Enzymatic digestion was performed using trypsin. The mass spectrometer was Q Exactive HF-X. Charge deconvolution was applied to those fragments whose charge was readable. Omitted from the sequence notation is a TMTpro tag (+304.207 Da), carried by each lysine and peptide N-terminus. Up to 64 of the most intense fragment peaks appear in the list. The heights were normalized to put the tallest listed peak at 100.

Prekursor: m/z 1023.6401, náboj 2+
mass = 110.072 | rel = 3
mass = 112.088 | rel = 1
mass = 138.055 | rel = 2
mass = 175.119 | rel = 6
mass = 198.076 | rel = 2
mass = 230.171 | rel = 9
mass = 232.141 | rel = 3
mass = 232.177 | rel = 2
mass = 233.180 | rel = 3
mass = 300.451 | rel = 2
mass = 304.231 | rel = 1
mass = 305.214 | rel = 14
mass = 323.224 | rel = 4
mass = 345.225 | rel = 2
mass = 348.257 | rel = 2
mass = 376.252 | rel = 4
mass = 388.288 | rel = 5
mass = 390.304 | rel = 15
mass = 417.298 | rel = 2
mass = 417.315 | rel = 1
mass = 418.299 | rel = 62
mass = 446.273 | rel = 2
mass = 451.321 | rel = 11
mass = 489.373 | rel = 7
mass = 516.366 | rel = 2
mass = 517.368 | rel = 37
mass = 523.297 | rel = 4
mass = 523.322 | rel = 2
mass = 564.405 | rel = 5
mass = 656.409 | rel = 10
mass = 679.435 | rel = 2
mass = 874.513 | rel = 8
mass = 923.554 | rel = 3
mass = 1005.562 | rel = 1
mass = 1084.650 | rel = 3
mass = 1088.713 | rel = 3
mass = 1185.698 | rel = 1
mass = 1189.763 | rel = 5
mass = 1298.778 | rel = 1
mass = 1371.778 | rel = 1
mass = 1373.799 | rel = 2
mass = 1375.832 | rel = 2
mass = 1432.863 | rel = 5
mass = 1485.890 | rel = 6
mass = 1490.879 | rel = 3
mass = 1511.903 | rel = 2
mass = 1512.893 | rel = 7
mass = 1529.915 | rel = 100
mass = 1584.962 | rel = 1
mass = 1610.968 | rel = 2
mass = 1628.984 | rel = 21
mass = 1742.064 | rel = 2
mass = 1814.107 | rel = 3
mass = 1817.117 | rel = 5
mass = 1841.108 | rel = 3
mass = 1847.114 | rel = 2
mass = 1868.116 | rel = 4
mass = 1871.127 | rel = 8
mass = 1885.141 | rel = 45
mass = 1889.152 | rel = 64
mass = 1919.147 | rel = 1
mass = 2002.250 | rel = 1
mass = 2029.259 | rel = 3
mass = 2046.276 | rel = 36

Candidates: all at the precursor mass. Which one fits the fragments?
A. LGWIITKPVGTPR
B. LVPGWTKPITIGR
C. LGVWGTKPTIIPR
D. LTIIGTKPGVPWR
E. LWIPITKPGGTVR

Answer: B
b and y ions matched to peaks: 3 for A, 13 for B, 3 for C, 3 for D and 3 for E.

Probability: 99%
Interpreted peaks: {"y1": 175.119, "y2": 232.141, "y3": 345.225, "y4": 446.273, "y6": 656.409, "y7": 1088.713, "y8": 1189.763, "y9": 1375.832, "y10": 1432.863, "y11": 1529.915, "y12": 1628.984, "b1": 418.299, "b2": 517.368, "y11-H2O": 1511.903, "y11-NH3": 1512.893, "y12-H2O": 1610.968, "a1": 390.304, "a2": 489.373, "p": 2046.276, "int. PGWTK": 874.513, "immonium R-NH3": 112.088, "tag ion": 305.214}